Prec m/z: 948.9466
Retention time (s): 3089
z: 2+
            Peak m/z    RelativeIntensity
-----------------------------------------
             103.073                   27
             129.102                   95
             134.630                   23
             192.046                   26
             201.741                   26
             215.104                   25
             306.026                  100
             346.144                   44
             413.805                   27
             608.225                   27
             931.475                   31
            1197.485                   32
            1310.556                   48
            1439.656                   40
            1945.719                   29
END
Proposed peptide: VDMLKLDGC(cam)FSTPEER (0.90)
Mods: carbamidomethylation on C9; Calculated monoisotopic mass: 1895.8757 Da; Mass error: +1.5 ppm; Intensity explained: 25%; Backbone bonds with an ion: 4 of 15; From protein: Alpha-N-acetylgalactosaminidase (NAGA, P17050); Protein positions: 150-165; Species: Homo sapiens; Order not fixed by the main ion series: V1-D2, L4-K5, D7-R16
Annotated peaks: y11+ (1310.556) | b3+ (346.144) | y10+ (1197.485) | b2+ (215.104)

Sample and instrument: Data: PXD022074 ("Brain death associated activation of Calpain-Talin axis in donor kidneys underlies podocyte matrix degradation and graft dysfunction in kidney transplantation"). organism=Homo sapiens. Sample details: run type: fraction series; material: kidney cortex biopsy, pooled; fraction: gel slice 14. Digestion of the proteins employed trypsin. Instrument | Q Exactive HF.